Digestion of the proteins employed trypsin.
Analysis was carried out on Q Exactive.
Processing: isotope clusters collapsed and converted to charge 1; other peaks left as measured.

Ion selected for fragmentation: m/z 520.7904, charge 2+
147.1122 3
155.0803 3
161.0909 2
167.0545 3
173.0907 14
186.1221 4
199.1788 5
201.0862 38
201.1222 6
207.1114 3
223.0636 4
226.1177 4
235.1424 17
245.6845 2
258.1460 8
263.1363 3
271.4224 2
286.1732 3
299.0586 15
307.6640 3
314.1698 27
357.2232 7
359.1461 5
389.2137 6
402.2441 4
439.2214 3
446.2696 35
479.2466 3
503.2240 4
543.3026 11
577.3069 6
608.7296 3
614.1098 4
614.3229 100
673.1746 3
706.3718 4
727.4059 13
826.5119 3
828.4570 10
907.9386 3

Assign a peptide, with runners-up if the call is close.
AEIIPQNQK 0.98

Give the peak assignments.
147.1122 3 y(1)
155.0803 3 ?
161.0909 2 ?
167.0545 3 ?
173.0907 14 a(2)
186.1221 4 ?
199.1788 5 ?
201.0862 38 b(2)
201.1222 6 ?
207.1114 3 ?
223.0636 4 ?
226.1177 4 internal PQ
235.1424 17 ?
245.6845 2 ?
258.1460 8 y(2)-17
263.1363 3 ?
271.4224 2 ?
286.1732 3 a(3)
299.0586 15 ?
307.6640 3 y(5)^2+
314.1698 27 b(3)
357.2232 7 ?
359.1461 5 ?
389.2137 6 y(3)
402.2441 4 ?
439.2214 3 ?
446.2696 35 ?
479.2466 3 ?
503.2240 4 ?
543.3026 11 ?
577.3069 6 ?
608.7296 3 ?
614.1098 4 ?
614.3229 100 y(5)
673.1746 3 ?
706.3718 4 ?
727.4059 13 y(6)
826.5119 3 ?
828.4570 10 ?
907.9386 3 ?

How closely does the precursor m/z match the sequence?
The calculated m/z is 520.7904, so the error is 0.0 ppm.